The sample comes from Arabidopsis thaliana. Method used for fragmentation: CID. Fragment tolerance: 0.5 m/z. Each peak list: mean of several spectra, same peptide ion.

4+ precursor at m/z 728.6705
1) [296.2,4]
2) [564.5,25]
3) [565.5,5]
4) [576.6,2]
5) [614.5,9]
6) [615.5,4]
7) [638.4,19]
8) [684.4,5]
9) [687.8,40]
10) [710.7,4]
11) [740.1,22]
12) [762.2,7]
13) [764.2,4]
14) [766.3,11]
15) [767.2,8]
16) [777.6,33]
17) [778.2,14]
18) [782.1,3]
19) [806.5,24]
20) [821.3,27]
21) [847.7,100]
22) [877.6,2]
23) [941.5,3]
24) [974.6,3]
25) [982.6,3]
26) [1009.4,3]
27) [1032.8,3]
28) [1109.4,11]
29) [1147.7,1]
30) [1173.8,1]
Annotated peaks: 564.5 (y2 +LK[iTRAQ8plex]), 877.6 (y5 +LSL), 847.7 (y13 2+), 806.5 (b5), 1032.8 (b7 +PE), 638.4 (b10 2+ +SVG), 687.8 (b11 2+ +V), 974.6 (b16 2+), 1109.4 (b19-H2O 2+), 565.5 (y2 iso1)
Likeliest peptide: [iTRAQ8plex]-SSVDLPESVGVFGQQISLSLLK[iTRAQ8plex]
Estimated probability: 90%
Modifications: an iTRAQ 8-plex tag on the N-terminus and an iTRAQ 8-plex tag on K22
Matched intensity: 58%
Backbone bonds with an ion: 8 of 21
From protein: Probable plastid-lipid-associated protein 3, chloroplastic (PAP3, O82291)
Position in protein: 288-309
Taxon: Arabidopsis thaliana
Stretches of unproven order: S1-L5, P6-E7, S8-V9, F12-I16, L18-L20, L21-K22